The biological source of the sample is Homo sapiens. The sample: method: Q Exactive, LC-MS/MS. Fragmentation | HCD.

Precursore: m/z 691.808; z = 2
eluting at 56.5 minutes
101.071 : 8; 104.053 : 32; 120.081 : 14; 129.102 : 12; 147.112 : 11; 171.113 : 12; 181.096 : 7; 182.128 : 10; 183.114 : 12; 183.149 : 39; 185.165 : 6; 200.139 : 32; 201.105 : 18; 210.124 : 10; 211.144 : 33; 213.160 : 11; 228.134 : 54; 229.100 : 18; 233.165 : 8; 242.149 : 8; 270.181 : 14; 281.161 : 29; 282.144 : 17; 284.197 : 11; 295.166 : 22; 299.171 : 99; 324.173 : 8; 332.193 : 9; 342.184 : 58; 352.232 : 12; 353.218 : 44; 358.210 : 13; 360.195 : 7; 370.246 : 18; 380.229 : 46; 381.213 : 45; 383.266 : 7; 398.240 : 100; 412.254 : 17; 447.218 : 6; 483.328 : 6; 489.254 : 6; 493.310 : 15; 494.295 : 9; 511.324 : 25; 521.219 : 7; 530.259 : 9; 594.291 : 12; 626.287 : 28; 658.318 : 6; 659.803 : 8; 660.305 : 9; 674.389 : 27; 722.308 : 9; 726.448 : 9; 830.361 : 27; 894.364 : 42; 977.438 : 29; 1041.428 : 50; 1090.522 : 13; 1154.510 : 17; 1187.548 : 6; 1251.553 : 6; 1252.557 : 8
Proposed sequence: MPLFGDQM[+15.9949]DNAK [high]
Monoisotopic mass: 1381.6006 Da
Share of listed intensity explained: 37%
Stretches of unproven order: G5-D6, Q7-M8, N10-A11
Fragment assignments: Imm-Q at 101.07, Imm-M at 104.05, Imm-F at 120.08, y(1)-H2O at 129.10, y(1) at 147.11, y(2)-H2O at 200.14, a(2) at 201.11, b(2) at 229.10, b(3)-H2O at 324.17, y(3) at 332.19, b(3) at 342.18, internal PLF at 358.21, y(4) at 447.22, b(4) at 489.25, y(9)(2+) at 521.22, y(5)-CH4SO at 530.26, y(11)-CH4SO(2+) at 594.29, y(11)(2+) at 626.29, y(6)-CH4SO at 658.32, parent-CH4SO(2+) at 659.80, parent-CH4SO(2+)+i at 660.31, y(6) at 722.31, y(8)-CH4SO at 830.36, y(8) at 894.36, y(9) at 1041.43, y(10) at 1154.51, y(11) at 1251.55, y(11)+i at 1252.56